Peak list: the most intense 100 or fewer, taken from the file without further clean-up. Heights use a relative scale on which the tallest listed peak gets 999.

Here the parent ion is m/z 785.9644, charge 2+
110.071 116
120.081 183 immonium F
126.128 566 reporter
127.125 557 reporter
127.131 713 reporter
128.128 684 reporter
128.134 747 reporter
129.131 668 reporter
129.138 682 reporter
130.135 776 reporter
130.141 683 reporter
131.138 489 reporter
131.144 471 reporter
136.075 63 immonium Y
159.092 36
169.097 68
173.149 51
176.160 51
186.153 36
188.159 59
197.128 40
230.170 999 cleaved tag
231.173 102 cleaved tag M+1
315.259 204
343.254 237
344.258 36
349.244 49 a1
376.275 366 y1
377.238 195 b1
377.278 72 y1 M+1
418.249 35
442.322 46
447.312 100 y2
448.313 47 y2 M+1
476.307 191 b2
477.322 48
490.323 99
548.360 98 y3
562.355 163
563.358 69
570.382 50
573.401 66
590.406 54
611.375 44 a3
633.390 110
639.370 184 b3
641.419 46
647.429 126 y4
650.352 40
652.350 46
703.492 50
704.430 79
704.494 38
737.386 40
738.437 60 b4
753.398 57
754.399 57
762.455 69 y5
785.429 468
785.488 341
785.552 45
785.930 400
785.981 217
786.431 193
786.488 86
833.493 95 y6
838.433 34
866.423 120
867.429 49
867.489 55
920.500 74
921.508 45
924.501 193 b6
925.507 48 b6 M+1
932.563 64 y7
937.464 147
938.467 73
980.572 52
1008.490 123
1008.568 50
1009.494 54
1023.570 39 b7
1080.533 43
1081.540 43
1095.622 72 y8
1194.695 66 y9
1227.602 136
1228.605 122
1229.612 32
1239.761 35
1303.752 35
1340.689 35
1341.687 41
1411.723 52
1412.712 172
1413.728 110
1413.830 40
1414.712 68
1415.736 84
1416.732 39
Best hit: (tmt)-FVYVADVTAK(tmt) (99%)
Elemental formula: C69[13C]8H121N13[15N]2O19; Monoisotopic mass: 1569.9172 Da; Error: -1.9 ppm; Explained intensity: 64%; Bonds covered: 9 of 9; Source protein: Serum paraoxonase/lactonase 3 (Pon3, Q62087); Protein positions: 233-242; Taxon: Mus musculus; Neutral mass: 1569.914 Da; Order not fixed by the main ion series: none
Likely co-fragmented peptide: (tmt)-IFC(cam)SEAAWK(tmt) (2+), giving b2 490.32 | y2 562.36 | y3 633.39 | b3 650.35 | y4 704.43 | b4 737.39 | b5 866.42 | y6 920.50 | b6 937.46 | y7 1080.53 | y8 1227.60

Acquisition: The material is from Mus musculus. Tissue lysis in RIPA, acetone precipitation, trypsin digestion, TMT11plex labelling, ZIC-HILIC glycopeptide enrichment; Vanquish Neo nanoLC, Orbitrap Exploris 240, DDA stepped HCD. Digestion protease: trypsin. How were the spectra acquired? On Orbitrap Exploris 240, using HCD.